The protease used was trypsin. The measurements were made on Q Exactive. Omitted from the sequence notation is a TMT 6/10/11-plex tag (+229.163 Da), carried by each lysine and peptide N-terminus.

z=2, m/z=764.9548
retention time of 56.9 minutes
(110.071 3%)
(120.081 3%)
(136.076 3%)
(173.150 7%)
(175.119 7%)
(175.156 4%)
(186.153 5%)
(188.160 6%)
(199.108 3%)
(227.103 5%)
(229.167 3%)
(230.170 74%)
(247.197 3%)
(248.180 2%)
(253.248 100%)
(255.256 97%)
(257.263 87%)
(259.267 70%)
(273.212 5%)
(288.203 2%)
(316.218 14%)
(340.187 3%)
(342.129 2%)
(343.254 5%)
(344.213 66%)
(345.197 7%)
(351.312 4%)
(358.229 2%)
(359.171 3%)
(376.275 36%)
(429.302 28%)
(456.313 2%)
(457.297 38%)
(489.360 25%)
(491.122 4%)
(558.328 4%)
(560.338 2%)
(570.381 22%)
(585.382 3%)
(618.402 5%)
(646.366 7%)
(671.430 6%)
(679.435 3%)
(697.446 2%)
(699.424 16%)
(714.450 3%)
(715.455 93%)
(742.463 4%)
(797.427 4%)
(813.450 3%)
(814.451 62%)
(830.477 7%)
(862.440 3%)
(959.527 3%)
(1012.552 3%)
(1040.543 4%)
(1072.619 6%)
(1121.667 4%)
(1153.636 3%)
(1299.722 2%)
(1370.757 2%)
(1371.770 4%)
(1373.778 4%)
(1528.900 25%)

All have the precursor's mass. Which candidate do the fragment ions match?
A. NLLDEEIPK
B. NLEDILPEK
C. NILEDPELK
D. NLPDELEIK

C
Matched b and y ions per candidate: 10 for A, 8 for B, 14 for C and 8 for D.

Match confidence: 0.99
Labelled peaks:
m/z 376.275: y1
m/z 489.360: y2
m/z 618.402: y3
m/z 715.455: y4
m/z 358.229: y4²⁺
m/z 830.477: y5
m/z 959.527: y6
m/z 344.213: b1
m/z 457.297: b2
m/z 570.381: b3
m/z 699.424: b4
m/z 814.451: b5
m/z 1040.543: b7
m/z 1153.636: b8
m/z 697.446: y4-H2O
m/z 813.450: y5-NH3
m/z 797.427: b5-NH3
m/z 316.218: a1
m/z 429.302: a2
m/z 671.430: a4
m/z 1012.552: a7
m/z 1528.900: precursor
m/z 199.108: internal-PE-CO
m/z 227.103: internal-PE
m/z 340.187: internal-PEL
m/z 342.129: internal-EDP
m/z 230.170: tag ion